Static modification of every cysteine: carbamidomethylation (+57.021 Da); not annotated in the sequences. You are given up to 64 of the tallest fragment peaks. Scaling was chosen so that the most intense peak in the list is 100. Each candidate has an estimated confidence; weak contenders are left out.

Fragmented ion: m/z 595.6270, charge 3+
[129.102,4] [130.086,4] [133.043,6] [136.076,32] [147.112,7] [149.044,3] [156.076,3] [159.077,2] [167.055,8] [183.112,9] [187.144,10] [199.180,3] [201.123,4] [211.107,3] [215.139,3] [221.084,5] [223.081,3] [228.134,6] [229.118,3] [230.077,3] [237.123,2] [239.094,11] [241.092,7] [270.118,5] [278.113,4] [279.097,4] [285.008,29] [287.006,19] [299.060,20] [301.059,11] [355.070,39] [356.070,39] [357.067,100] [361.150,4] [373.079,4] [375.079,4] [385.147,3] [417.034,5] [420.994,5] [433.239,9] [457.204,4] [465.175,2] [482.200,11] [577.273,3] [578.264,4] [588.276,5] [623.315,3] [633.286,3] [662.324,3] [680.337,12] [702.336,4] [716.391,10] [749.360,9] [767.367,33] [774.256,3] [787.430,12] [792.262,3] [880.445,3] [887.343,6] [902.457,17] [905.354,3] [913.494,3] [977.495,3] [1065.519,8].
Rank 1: EVINYTYDADNNIIK
ID confidence: 99%
Calculated mass: 1783.8628 Da | Intensity explained: 19% | Backbone bonds with an ion: 7 of 14 | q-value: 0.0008 | Protein's organism: Flavobacterium johnsoniae | Order not shown by the fragments: E1-V2, I3-T6, D10-N12
Peak identities: y1-H2O = 129.102, y1-NH3 = 130.086, Y immonium = 136.076, y1 = 147.112, y3++ = 187.144, a2 = 201.123, b2-H2O = 211.107, b2 = 229.118, y6 = 716.391, y7 = 787.430, y8 = 902.457, y9 = 1065.519

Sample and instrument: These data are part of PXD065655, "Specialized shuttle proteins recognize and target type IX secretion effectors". The sample was taken from Flavobacterium johnsoniae. The sample: strain: CJ1827 (streptomycin-resistant derivative of ATCC 17061); material: cell lysate; medium: Casitone Yeast Extract (CYE); extract: anti-GFP co-immunoprecipitation after DSSO cross-linking. The protein sample was treated with trypsin for digestion. The experiment used Q Exactive Plus as its mass spectrometer. Multiply charged fragments may be listed at their singly charged m/z, since the data were charge-deconvoluted.